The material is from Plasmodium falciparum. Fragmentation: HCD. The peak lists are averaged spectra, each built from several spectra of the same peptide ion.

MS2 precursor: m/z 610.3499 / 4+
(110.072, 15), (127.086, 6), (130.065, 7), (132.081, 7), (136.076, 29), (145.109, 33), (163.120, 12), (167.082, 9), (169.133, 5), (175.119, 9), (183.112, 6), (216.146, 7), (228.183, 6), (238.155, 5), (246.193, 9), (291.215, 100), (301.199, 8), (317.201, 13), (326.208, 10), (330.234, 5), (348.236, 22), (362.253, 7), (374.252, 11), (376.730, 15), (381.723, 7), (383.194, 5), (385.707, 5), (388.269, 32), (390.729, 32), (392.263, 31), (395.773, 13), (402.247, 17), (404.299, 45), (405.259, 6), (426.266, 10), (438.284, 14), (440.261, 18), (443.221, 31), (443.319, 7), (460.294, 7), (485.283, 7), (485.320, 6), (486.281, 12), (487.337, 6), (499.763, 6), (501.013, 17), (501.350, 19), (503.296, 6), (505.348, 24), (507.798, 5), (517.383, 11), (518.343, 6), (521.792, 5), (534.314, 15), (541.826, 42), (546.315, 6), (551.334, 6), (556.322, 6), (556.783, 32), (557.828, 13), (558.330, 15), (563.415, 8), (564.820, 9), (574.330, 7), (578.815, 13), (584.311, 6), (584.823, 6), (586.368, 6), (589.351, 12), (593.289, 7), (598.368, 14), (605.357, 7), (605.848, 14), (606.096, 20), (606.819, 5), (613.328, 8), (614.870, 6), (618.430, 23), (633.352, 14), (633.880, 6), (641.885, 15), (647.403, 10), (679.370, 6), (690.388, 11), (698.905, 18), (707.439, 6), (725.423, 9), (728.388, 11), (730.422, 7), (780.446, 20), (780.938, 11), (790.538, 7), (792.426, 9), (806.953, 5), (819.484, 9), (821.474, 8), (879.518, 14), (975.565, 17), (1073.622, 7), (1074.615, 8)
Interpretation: [+144.1021]-K[+144.1021]FSEVYNSIYENLK[+144.1021]K[+144.1021], 0.99
Molecular formula: C102[13C]12H180N24[15N]4O30
Share of listed intensity explained: 36%
Order taken from the database: K1-S3, N12-L13
Explained peaks: 136.076 is imm. Y, 145.109 is whole tag, 291.215 is y1, 317.201 is b3-H2O²⁺, 326.208 is b3²⁺, 381.723 is b4-H2O²⁺, 390.729 is b4²⁺, 395.773 is y4²⁺, 440.261 is b5²⁺, 460.294 is y5²⁺, 521.792 is b6²⁺, 541.826 is y6²⁺, 563.415 is y2, 578.815 is b7²⁺, 598.368 is y7²⁺, 605.848 is precursor-H2O⁴⁺, 606.096 is precursor-NH3⁴⁺, 613.328 is b8-H2O²⁺, 641.885 is y8²⁺, 690.388 is y9-NH3²⁺, 698.905 is y9²⁺, 780.446 is b4, 790.538 is y4, 879.518 is b5